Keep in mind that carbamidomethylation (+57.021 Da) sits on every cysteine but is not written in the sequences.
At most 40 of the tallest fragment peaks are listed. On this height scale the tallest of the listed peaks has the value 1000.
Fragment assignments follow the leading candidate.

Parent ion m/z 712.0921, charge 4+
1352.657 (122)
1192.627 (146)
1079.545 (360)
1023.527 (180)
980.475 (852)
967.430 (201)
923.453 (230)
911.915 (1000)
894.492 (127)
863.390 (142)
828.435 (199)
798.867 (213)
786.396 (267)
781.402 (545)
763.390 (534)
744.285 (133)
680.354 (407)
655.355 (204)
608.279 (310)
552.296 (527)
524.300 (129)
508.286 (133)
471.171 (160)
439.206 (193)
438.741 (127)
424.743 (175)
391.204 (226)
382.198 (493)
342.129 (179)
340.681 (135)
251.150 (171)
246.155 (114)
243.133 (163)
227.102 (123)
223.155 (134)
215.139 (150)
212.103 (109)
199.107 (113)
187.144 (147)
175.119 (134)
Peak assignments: 175.119 (y1+) | 246.155 (y2+) | 508.286 (y4+) | 655.355 (y5+) | 786.396 (y6+) | 923.453 (y7+) | 980.475 (y8+) | 1079.545 (y9+) | 1192.627 (y10+) | 1352.657 (y11+) | 798.867 (y13++) | 863.390 (y14++) | 911.915 (y15++) | 608.279 (y15+++) | 251.150 (b2+) | 552.296 (b5+) | 680.354 (b6+) | 340.681 (b6++) | 781.402 (b7+) | 391.204 (b7++) | 894.492 (b8+) | 1023.527 (b9+) | 967.430 (y16-H2O++) | 763.390 (b7-H2O+) | 382.198 (b7-H2O++) | 438.741 (b8-H2O++) | 223.155 (a2+) | 524.300 (a5+) | 187.144 (internal TL-CO) | 199.107 (internal EP-CO) | 215.139 (internal TL) | 227.102 (internal EP) | 243.133 (internal LE) | 342.129 (internal PED) | 471.171 (internal EPED) | 744.285 (internal PEDECL)
Peptide: HIMGIQTLEPEDECLVGHMFYVAR
Probability correct: 0.99
Next best: none in contention
Elemental formula: C125H193N33O37S3; Calculated monoisotopic mass: 2844.3397 Da; Bond coverage: 18 of 23; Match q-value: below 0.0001; Measured neutral mass: 2844.339 Da

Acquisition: Species of origin: Aquifex aeolicus. Recorded for this sample: strain: VF5; material: cells; medium: SME mineral medium with thiosulfate under H2/CO2; time: late exponential phase; extract: total protein extract (5% SDS), S-Trap digestion. Proteins were subjected to digestion with trypsin. The measurements used Q Exactive as the mass spectrometer and HCD for fragmentation.